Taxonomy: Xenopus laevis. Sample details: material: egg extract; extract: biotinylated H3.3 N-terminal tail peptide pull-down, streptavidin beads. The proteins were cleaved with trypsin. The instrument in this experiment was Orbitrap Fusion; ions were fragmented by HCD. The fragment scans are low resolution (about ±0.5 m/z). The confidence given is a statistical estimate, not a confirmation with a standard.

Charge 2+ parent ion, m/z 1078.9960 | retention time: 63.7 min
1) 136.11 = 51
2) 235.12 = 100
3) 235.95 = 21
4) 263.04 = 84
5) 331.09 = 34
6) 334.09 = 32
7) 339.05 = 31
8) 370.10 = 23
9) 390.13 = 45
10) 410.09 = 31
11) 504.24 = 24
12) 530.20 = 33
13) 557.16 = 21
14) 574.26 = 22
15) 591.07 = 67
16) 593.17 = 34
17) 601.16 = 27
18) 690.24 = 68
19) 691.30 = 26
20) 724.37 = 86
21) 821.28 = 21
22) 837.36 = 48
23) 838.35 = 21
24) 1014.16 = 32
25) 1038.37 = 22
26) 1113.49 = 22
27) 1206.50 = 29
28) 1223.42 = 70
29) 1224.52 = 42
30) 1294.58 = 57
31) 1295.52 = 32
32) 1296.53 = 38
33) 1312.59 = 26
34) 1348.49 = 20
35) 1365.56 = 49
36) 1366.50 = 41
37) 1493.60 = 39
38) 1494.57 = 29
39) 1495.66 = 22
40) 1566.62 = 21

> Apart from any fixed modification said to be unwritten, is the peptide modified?
No.

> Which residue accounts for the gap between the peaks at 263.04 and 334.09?
The residue mass of alanine (A) is 71.04, which matches the gap of 71.05.

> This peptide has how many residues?
22 amino acid residues.

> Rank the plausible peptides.
YVASGDAGAAAGESLFVSNHAY
Estimated confidence: 99%
Other contenders: none found

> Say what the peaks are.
{"y3": 390.13, "y4": 504.24, "y5": 591.07, "y6": 690.24, "y7": 837.36, "y11": 1223.42, "y12": 1294.58, "y13": 1365.56, "y15": 1493.60, "b2": 263.04, "b3": 334.09, "b6": 593.17, "b17": 1566.62, "y5-NH3": 574.26, "y11-NH3": 1206.50, "y13-NH3": 1348.49, "a2": 235.12, "y6 iso1": 691.30, "y7 iso1": 838.35, "y11 iso1": 1224.52, "y12 iso1": 1295.52, "y13 iso1": 1366.50, "y15 iso1": 1494.57}

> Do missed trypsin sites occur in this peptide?
Zero missed sites.

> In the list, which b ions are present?
b2, b3, b6 and b17.

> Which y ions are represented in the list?
y3, y4, y5, y6, y7, y11, y12, y13 and y15.

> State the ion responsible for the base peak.
Identity of m/z 235.12: a2 - the first 2 residues (YV), charge 1+, minus CO.